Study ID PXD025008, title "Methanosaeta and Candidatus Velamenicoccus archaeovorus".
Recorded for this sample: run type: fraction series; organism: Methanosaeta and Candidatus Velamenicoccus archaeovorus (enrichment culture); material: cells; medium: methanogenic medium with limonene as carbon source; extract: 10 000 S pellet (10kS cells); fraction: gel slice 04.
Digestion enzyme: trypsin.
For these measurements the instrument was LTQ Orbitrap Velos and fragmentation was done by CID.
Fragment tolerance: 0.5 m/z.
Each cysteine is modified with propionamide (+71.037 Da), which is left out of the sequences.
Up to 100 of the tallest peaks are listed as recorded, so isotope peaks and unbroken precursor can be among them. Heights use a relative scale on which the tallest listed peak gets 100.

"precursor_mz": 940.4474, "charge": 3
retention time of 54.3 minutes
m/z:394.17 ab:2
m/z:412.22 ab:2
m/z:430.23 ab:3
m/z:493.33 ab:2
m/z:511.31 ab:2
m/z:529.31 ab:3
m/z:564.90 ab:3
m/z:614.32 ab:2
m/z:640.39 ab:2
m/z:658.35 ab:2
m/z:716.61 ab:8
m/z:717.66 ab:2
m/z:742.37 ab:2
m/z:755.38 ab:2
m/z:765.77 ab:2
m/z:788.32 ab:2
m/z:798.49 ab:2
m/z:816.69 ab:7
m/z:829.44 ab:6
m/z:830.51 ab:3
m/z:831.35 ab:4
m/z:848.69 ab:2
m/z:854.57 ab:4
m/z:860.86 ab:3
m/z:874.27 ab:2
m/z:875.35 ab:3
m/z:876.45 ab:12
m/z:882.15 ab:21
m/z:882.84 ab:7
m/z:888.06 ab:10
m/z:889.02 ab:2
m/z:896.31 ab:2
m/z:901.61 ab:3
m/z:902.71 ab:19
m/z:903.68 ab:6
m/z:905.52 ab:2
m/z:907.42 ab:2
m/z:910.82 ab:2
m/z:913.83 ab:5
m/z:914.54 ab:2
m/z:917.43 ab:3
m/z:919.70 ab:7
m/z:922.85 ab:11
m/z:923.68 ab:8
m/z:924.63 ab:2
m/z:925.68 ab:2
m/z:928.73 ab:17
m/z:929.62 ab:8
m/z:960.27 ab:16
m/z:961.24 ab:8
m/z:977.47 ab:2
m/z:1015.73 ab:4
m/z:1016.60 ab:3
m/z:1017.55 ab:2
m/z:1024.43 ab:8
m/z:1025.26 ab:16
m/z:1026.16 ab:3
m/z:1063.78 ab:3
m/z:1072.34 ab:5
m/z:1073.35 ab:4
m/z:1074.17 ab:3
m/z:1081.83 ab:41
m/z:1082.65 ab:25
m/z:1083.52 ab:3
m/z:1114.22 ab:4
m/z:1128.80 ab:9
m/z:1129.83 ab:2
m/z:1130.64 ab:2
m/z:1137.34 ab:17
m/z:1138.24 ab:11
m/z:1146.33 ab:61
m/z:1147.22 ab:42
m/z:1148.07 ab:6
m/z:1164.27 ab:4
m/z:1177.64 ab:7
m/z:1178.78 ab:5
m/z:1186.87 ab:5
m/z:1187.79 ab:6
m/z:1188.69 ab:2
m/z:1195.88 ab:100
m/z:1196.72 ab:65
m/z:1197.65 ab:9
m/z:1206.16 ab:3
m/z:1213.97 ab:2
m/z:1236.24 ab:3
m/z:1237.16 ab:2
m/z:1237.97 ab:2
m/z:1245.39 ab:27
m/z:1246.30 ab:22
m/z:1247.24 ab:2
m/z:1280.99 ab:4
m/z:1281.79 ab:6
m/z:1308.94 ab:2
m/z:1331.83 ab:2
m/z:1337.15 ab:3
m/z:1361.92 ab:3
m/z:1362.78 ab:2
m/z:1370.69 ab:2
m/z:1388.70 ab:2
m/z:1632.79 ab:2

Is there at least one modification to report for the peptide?
Yes. Present: oxidation on M16.

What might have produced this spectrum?
1. ASTAVVENEDGDTVGM[Oxidation]VSVLSDITHEK (confidence 99%)

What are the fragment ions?
y22++ 1195.88
y21++ 1146.33
y20++ 1081.83
y23++ 1245.39
y17++ 902.71
y21-H2O++ or y21-NH3++ 1137.34
y18++ 960.27
y25+++ 888.06
y10 1128.80
y19++ or y9-NH3 1024.43
y13++ 716.61
y15++ 816.69
y7 829.44
b5 430.23
y7 iso1 830.51
b6 529.31
b9 901.61
b26++ 1337.15
b5-H2O 412.22
y6 742.37
b14 1388.70
y10 iso1 1129.83

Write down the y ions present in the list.
y6, y7, y10, y13, y15, y17, y18, y20, y21, y22, y23 and y25.